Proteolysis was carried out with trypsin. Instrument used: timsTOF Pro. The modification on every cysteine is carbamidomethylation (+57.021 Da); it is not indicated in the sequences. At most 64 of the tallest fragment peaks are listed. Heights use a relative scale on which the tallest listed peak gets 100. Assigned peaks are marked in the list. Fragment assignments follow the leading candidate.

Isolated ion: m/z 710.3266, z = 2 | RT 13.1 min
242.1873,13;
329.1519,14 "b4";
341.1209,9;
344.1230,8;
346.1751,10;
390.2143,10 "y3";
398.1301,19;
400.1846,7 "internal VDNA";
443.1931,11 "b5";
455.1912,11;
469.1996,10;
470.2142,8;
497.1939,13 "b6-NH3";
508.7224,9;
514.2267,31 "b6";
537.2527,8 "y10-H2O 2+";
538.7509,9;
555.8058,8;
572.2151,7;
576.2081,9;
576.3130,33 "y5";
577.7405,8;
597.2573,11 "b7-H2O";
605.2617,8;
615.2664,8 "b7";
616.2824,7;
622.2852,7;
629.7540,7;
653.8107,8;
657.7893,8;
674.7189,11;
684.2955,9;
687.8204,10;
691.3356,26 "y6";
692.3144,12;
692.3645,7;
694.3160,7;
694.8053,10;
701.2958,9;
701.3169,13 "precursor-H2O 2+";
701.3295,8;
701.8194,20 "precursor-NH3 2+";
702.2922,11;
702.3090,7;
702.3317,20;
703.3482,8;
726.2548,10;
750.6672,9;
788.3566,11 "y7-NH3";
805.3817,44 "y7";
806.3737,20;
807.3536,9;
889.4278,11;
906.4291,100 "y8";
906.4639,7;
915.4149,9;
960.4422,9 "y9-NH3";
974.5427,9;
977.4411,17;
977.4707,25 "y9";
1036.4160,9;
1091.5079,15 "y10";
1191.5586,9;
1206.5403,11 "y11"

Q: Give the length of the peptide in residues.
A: The peptide is 14 residues long.

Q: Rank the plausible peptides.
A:
#1 GGVDNATNDSVNTR (confidence 0.99)

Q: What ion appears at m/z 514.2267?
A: m/z 514.2267 represents b6, namely the first 6 residues (GGVDNA), charge 1+.

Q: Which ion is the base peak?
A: m/z 906.4291 is assigned as y8, that is, the last 8 residues (TNDSVNTR), charge 1+.

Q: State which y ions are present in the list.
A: y3, y5, y6, y7, y8, y9, y10 and y11.

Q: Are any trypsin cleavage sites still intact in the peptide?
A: There are none.